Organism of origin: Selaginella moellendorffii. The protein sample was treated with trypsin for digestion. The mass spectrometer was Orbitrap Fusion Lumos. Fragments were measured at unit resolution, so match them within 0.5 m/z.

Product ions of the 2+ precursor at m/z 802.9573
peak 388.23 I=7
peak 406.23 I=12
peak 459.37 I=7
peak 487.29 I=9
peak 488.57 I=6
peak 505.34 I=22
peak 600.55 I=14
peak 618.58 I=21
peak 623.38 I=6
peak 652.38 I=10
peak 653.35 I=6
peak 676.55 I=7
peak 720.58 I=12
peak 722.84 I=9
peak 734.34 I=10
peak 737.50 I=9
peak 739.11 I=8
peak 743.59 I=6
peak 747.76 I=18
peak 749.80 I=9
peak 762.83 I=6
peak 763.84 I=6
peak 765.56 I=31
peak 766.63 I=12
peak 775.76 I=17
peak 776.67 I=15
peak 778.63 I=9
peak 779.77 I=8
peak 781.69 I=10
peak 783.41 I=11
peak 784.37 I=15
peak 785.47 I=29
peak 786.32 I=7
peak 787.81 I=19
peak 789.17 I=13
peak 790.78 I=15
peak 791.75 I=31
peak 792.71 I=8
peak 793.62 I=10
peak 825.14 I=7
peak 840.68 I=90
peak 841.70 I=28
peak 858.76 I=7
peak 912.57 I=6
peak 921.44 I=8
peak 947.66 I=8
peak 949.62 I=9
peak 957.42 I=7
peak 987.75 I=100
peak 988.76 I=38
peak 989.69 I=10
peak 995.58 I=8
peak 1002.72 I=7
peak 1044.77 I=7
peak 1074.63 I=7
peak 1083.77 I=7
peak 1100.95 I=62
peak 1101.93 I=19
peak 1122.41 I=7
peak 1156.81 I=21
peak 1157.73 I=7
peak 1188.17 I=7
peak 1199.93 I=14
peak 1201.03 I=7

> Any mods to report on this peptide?
Negative.

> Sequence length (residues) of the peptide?
Number of residues: 13.

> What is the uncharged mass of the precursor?
1603.900 Da, the result of (m/z minus 1.00728) times 2.

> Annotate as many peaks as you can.
388.23: b3-H2O | 406.23: b3 | 487.29: b4-H2O | 505.34: b4 | 600.55: b5-H2O or y10^2+ | 618.58: b5 | 743.59: y6 | 765.56: b6 | 766.63: b6 isotope | 840.68: y7 | 841.70: y7 isotope | 987.75: y8 | 988.76: y8 isotope | 1074.63: b9 | 1083.77: y9-NH3 | 1100.95: y9 | 1101.93: y9 isotope | 1199.93: y10 | 1201.03: y10 isotope

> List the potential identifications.
EYLVIFPVLIDQR
Match confidence: 99%

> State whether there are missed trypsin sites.
No.

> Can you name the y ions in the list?
y6, y7, y8, y9 and y10.